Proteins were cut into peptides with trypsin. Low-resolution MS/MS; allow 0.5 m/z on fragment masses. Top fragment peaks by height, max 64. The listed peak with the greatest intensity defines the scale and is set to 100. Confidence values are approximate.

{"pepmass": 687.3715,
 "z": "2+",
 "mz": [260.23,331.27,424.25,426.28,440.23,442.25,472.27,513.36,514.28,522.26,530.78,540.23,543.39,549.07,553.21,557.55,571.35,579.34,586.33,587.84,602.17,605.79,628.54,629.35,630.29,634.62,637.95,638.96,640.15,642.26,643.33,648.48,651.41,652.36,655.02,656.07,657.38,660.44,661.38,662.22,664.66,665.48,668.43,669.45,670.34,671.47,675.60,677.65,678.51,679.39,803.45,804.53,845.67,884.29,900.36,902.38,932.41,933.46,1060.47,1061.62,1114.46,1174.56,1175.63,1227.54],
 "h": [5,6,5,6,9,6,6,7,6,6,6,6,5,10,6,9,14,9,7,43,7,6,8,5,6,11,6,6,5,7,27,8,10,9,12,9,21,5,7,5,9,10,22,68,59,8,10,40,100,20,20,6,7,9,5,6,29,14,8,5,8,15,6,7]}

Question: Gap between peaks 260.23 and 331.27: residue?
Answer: A difference of 71.04 is observed; it matches alanine (A), residue mass 71.04.

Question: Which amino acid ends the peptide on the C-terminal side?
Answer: Lysine, K.

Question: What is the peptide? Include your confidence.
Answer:
1. AQNKENSSLAALK 99%

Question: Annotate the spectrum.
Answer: 260.23 y(2), 331.27 y(3), 424.25 b(4)-H2O, 442.25 b(4), 530.78 y(10)(2+), 543.39 a(5), 553.21 b(5)-H2O, 571.35 b(5), 587.84 y(11)(2+), 657.38 a(6), 678.51 precursor-H2O(2+), 803.45 y(8), 804.53 y(8) iso1, 932.41 y(9), 933.46 y(9) iso1, 1060.47 y(10), 1061.62 y(10) iso1, 1114.46 b(11), 1174.56 y(11), 1175.63 y(11) iso1, 1227.54 b(12)

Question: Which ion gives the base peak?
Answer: Peak at m/z 678.51, assigned precursor-H2O(2+): the whole peptide after loss of water.

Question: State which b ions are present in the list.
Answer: b4, b5, b11 and b12.

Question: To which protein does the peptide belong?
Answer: Serine/threonine-protein kinase 10 (CGI_10009786, K1PC81), residues 55 to 67; number of other genes with the same peptide: 1.